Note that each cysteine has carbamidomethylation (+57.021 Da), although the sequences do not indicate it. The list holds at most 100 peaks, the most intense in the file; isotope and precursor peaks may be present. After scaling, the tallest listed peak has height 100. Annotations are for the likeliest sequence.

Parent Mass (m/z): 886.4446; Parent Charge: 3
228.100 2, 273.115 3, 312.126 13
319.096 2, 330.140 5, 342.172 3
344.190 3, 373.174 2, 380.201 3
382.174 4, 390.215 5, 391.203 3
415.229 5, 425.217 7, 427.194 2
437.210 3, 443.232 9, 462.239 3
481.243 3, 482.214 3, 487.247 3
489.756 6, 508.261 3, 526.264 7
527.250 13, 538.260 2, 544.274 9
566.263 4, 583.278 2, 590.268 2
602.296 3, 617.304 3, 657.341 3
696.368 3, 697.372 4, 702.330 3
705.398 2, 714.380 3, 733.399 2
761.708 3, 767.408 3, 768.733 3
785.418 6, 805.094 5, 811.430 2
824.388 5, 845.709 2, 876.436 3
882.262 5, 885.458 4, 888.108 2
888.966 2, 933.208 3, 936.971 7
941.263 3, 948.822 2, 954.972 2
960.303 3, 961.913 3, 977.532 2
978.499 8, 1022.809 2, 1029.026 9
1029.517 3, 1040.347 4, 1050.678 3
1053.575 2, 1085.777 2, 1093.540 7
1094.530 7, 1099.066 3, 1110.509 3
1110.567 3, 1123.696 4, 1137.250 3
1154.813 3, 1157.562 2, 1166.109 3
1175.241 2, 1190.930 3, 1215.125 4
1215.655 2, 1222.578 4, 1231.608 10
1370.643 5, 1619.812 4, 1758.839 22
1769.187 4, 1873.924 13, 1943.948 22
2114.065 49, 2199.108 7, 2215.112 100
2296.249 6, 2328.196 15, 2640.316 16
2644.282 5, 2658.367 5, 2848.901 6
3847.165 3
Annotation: 330.140 -> b4; 390.215 -> y4; 391.203 -> internal-LNY; 425.217 -> b5-H2O; 462.239 -> internal-ALNY; 481.243 -> y9-NH3^2; 489.756 -> y9^2; 526.264 -> b6-H2O; 527.250 -> b6-NH3; 538.260 -> y10-H2O^2; 544.274 -> b6; 696.368 -> b8-H2O; 714.380 -> b8; 767.408 -> b9-H2O; 785.418 -> b9; 936.971 -> y16^2; 978.499 -> y9; 1029.026 -> y18^2; 1093.540 -> y10; 1215.125 -> y22^2; 1222.578 -> y11; 1943.948 -> y17; 2114.065 -> y19; 2215.112 -> y20; 2328.196 -> y21
Likeliest peptide: GGNTLTGLALNYIFEN(deam)SFKPEAGSR [90%]
Modifications: deamidation on N16
Mass error: -0.5 ppm
Share of listed intensity explained: 50%
Backbone bonds with an ion: 11 of 24
From protein: Collagen alpha-1(XIV) chain (COL14A1, Q05707)
Residues: 232-256
Precursor neutral mass: 2656.312 Da

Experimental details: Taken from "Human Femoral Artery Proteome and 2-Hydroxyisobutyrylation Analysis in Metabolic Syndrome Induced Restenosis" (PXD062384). The origin of the sample is Homo sapiens. The protein sample was treated with trypsin for digestion. Mass spectrometer: timsTOF Pro. Fragments with a clear isotope pattern were recalculated as singly charged ions.